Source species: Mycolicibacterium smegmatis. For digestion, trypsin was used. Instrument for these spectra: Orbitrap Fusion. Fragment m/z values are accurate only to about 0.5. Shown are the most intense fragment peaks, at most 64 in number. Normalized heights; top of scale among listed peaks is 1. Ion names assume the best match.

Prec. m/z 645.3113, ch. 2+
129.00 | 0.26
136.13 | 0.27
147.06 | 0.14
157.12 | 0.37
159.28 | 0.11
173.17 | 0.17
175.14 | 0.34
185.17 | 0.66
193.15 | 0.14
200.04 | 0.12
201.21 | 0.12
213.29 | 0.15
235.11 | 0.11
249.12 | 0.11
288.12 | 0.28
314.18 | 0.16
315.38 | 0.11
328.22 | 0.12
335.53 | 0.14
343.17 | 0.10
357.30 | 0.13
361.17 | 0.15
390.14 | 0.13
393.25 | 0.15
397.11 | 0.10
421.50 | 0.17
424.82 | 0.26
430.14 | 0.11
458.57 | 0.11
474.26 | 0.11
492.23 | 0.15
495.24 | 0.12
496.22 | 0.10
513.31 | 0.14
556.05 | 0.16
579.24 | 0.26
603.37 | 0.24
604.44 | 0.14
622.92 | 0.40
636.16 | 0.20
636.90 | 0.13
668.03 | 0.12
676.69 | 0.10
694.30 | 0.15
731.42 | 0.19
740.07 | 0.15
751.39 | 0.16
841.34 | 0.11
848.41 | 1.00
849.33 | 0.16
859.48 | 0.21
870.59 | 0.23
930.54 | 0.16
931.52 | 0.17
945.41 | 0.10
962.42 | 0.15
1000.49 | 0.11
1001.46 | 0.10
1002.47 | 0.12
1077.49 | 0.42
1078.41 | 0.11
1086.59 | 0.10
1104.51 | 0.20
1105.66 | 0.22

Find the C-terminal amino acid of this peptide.
Residue: arginine (R).

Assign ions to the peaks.
175.14: y1 +R, 393.25: y3 +SM, 492.23: y4 +V, 579.24: y5 +S, 694.30: y6 +D, 751.39: y7 +G, 848.41: y8 +P, 424.82: y8²⁺, 962.42: y9 +N, 1077.49: y10 +D, 213.29: b2 +VL, 328.22: b3 +D, 157.12: y1-H2O, 288.12: y2-H2O, 474.26: y4-H2O, 945.41: y9-NH3, 185.17: a2, 849.33: y8+i, 1078.41: y10+i

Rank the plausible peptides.
VLDNPGDSVSMR
Conf.: very high, 99%
Alternative assignments: -

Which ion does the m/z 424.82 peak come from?
The ion at m/z 424.82 is y8²⁺, corresponding to the last 8 residues (PGDSVSMR), charge 2+.

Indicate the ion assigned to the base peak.
Ion y8 is the peak at m/z 848.41: the last 8 residues (PGDSVSMR), charge 1+.

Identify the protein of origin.
ATP-dependent DNA helicase (pcrA, A0R3N3), residues 422 to 433.